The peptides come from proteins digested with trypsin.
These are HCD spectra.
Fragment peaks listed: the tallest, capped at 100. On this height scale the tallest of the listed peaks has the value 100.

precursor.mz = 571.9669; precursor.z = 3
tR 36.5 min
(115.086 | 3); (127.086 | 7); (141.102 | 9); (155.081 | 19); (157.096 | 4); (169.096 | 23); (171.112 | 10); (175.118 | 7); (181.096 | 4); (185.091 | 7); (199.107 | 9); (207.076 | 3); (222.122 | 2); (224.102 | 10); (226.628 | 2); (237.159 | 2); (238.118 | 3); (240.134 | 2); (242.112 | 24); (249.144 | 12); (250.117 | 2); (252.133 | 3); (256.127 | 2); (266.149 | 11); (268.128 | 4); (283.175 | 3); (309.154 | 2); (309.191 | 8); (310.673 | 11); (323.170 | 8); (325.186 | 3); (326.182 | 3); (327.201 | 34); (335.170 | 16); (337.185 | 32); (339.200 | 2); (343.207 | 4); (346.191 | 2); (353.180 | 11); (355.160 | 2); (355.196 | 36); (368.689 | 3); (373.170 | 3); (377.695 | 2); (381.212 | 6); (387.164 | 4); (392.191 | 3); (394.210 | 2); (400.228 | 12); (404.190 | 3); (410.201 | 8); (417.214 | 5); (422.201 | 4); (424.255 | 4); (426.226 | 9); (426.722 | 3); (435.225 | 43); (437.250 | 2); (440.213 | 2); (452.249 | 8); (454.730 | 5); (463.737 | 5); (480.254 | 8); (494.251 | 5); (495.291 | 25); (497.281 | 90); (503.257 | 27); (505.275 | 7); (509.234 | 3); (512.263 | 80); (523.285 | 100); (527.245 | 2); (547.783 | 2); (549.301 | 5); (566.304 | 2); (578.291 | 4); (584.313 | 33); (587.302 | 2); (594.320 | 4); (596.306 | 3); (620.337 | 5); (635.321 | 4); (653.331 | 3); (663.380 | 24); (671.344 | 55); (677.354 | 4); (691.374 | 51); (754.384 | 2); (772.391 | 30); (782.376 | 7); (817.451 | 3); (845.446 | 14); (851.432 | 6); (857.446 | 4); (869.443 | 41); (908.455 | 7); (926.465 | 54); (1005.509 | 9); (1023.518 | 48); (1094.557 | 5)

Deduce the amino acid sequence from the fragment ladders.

The precursor appears at m/z 571.9669 with charge 3+; its neutral mass is 1712.879 Da.

y ions, from the C-terminus, starting at water plus a proton (19.018):
y1 175.118: +156.100 = R
y3 343.207: +168.089 = a gap, perhaps A + P
y4 400.228: +57.021 = G
y5 497.281: +97.053 = P
y6 584.313: +87.032 = S
y7 671.344: +87.031 = S
y8 772.391: +101.047 = T
y9 869.443: +97.052 = P
y10 926.465: +57.022 = G
y11 1023.518: +97.053 = P
y12 1094.557: +71.039 = A
From the final y ion to the whole peptide (MH+): 619.33 = a stretch that the mass alone does not identify

From the N-terminus, the b series, with one proton (1.007) as its origin:
b2 185.091: +184.084 = a gap, perhaps P + S
b3 242.112: +57.021 = G
b4 355.196: +113.084 = L/I
b5 452.249: +97.053 = P
b6 523.285: +71.036 = A
b7 620.337: +97.052 = P
b8 691.374: +71.037 = A
b10 845.446: +154.072 = a gap, perhaps G + P

What the steps support is (184.084 Da)GLPAPAPGPTSSPG(168.089 Da)R; they leave the rest open. Leu and Ile weigh the same, so both are written L.

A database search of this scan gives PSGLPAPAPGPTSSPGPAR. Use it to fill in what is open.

PS weighs 184.085, for the gap of 184.084.
PA weighs 168.090, for the gap of 168.089.
Total: 1712.885 Da calculated, 1712.879 Da from the precursor.

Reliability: 0.99
Peaks accounted for: [(127.086, "int PG-CO"), (141.102, "int PA-CO"), (155.081, "int PG"), (157.096, "a2"), (169.096, "int PA"), (171.112, "int GL"), (175.118, "y1"), (181.096, "int PT-H2O"), (185.091, "b2"), (199.107, "int PT"), (224.102, "b3-H2O"), (238.118, "int GPT-H2O"), (240.134, "int APA"), (242.112, "b3"), (249.144, "y5 2+"), (252.133, "int PGP"), (256.127, "int GPT"), (266.149, "int PAP"), (323.170, "int PAPG"), (326.182, "y3-NH3"), (327.201, "a4"), (337.185, "b4-H2O"), (339.200, "int GLPA"), (343.207, "y3"), (353.180, "int PGPT"), (355.196, "b4"), (373.170, "int PTSS"), (377.695, "y8-H2O 2+"), (400.228, "y4"), (424.255, "a5"), (435.225, "y9 2+"), (440.213, "int PGPTS"), (452.249, "b5"), (454.730, "y10-H2O 2+"), (463.737, "y10 2+"), (480.254, "y5-NH3"), (495.291, "a6"), (497.281, "y5"), (503.257, "y11-H2O 2+"), (505.275, "b6-H2O"), (512.263, "y11 2+"), (523.285, "b6"), (527.245, "int PGPTSS"), (547.783, "y12 2+"), (584.313, "y6"), (587.302, "y13-H2O 2+"), (596.306, "y13 2+"), (620.337, "b7"), (653.331, "y7-H2O"), (663.380, "a8"), (671.344, "y7"), (691.374, "b8"), (754.384, "y8-H2O"), (772.391, "y8"), (817.451, "a10"), (845.446, "b10"), (851.432, "y9-H2O"), (857.446, "prec 2+"), (869.443, "y9"), (908.455, "y10-H2O"), (926.465, "y10"), (1005.509, "y11-H2O"), (1023.518, "y11"), (1094.557, "y12")]